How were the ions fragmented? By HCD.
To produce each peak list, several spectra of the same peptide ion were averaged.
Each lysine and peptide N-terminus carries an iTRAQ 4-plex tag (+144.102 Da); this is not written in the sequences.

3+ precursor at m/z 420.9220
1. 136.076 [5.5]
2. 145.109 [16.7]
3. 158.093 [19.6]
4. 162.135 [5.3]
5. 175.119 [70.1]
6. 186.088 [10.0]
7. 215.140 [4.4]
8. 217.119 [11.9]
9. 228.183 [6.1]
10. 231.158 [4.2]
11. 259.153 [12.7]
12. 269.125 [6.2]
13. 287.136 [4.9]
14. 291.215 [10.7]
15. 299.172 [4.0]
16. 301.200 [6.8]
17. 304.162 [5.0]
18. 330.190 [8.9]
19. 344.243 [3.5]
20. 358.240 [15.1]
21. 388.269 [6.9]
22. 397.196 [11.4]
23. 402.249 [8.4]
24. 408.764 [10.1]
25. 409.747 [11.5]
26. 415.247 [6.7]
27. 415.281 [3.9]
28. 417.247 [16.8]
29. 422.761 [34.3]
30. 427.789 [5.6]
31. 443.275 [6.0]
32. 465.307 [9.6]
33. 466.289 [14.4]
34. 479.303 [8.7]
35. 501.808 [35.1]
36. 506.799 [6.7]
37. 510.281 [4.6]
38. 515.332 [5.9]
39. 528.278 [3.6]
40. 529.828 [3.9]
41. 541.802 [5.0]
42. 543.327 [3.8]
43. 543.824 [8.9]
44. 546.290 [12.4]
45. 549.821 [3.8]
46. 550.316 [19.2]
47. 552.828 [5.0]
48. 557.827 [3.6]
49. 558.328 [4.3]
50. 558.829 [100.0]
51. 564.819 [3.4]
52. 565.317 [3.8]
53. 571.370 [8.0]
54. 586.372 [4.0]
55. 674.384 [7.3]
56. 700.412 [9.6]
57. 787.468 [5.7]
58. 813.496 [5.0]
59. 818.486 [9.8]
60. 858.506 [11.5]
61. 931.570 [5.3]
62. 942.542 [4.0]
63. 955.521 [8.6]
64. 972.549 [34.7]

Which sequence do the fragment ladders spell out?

Precursor: m/z 420.9220; charge: 3+; neutral mass: 1259.744 Da.

y series, C-terminal residue first, counted from water plus a proton (19.018):
y1 175.119: +156.101 = R
y2 304.162: +129.043 = E
y3 417.247: +113.085 = L/I
y4 546.290: +129.043 = E
y5 818.486: +272.196 = K(+144.10)
y6 931.570: +113.084 = L/I
Between the last y ion and the whole peptide (MH+): 329.18 = a gap, perhaps A + N, or G + Q, after taking off the terminal +144.10

Reading from the N-terminal end, the b series starts at a proton (1.007):
b1 259.153: +258.146 = N with the terminal +144.10
b2 330.190: +71.037 = A
b3 443.275: +113.085 = L/I

This spectrum was matched to NALKELER, which has a computed mass of 1259.744 Da. Caveat: nothing in these steps tells L from I.

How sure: almost certain, 99%
Peaks accounted for:
175.12	y(1)
501.81	y(7)^2
422.76	b(5)^2
158.09	y(1)-NH3
417.25	y(3)
145.11	intact tag
358.24	b(4)^2
466.29	y(6)^2
259.15	b(1)
546.29	y(4)
409.75	y(5)^2
818.49	y(5)
330.19	b(2)
543.82	b(7)^2
479.30	b(6)^2
402.25	int KE
415.25	precursor-NH3^3
443.28	b(3)
515.33	int LKE
931.57	y(6)
304.16	y(2)
287.14	y(2)-NH3
231.16	a(1)
586.37	int ALKE
415.28	a(3)
528.28	y(4)-H2O